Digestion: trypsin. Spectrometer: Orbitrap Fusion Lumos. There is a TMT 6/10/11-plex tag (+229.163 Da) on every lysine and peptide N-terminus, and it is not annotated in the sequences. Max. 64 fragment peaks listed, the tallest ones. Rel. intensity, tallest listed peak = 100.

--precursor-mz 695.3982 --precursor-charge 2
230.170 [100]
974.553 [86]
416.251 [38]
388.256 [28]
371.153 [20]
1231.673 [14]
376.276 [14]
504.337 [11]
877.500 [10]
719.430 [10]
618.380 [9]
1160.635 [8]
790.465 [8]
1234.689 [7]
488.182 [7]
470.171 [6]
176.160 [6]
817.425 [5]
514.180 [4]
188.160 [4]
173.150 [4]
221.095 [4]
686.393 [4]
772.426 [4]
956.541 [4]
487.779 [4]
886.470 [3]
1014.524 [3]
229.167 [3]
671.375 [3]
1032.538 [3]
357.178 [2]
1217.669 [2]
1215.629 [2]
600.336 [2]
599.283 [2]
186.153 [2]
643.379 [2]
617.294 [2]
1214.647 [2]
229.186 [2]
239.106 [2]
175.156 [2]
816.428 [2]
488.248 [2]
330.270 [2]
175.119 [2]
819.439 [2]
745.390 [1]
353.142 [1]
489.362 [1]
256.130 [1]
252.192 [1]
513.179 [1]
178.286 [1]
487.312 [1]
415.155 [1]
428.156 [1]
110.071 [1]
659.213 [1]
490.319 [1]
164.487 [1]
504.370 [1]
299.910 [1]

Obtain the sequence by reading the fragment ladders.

Neutral precursor mass: 1388.782 Da, from m/z 695.3982 at charge 2+.

Beginning at water plus a proton (19.018), read the y ions from the C-terminus:
y1 376.276: +357.258 = K(+229.16)
y2 504.337: +128.061 = Q
y3 618.380: +114.043 = N
y4 719.430: +101.050 = T
y5 790.465: +71.035 = A
y6 877.500: +87.035 = S
y7 974.553: +97.053 = P
From: last y ion; to: whole peptide (MH+); difference: 415.24 = W with the terminal +229.16

Take a proton (1.007) as the start and read the b series from the N-terminus:
b1 416.251: +415.244 = W with the terminal +229.16
b3 600.336: +184.085 = possibly P + S
b4 671.375: +71.039 = A
b5 772.426: +101.051 = T
b6 886.470: +114.044 = N
b7 1014.524: +128.054 = Q
Spacing between the final b ion and MH+ minus water: 357.25 = K(+229.16)

With a calculated mass of 1388.782 Da, WPSATNQK is the matched peptide.

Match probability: 0.99
Peak assignments: 230.170 -> intact tag, 256.130 -> internal-PSA, 357.178 -> internal-PSAT, 376.276 -> y1, 388.256 -> a1, 416.251 -> b1, 487.312 -> y2-NH3, 487.779 -> y7 2+, 504.337 -> y2, 599.283 -> internal-PSATNQ, 600.336 -> b3, 618.380 -> y3, 643.379 -> a4, 671.375 -> b4, 686.393 -> parent-H2O 2+, 719.430 -> y4, 772.426 -> b5, 790.465 -> y5, 877.500 -> y6, 886.470 -> b6, 956.541 -> y7-H2O, 974.553 -> y7, 1014.524 -> b7